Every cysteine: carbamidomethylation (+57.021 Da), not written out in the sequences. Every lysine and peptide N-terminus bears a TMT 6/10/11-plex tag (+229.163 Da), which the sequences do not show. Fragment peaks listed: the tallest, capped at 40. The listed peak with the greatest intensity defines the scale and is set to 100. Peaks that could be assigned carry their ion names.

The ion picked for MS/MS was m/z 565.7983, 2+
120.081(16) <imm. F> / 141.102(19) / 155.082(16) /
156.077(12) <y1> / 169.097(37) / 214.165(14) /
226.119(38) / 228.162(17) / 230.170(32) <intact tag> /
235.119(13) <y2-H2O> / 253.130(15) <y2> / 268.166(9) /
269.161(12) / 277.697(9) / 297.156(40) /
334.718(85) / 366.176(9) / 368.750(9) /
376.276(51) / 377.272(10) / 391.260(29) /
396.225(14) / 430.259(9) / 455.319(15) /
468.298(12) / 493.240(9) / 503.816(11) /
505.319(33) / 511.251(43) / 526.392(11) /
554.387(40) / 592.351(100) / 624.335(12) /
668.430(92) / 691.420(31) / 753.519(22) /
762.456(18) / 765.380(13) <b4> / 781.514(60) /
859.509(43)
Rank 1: IDCFLPH [45%] / anything else [55%]

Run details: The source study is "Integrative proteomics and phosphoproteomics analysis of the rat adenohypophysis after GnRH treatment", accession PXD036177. Origin (species): Rattus norvegicus. Sample details: material: adenohypophysis; multiplexed conditions: negative control and GnRH (gonadorelin) treated. Protease for the digest: trypsin. Mass spectrometer: Q Exactive HF. Fragmentation method: HCD.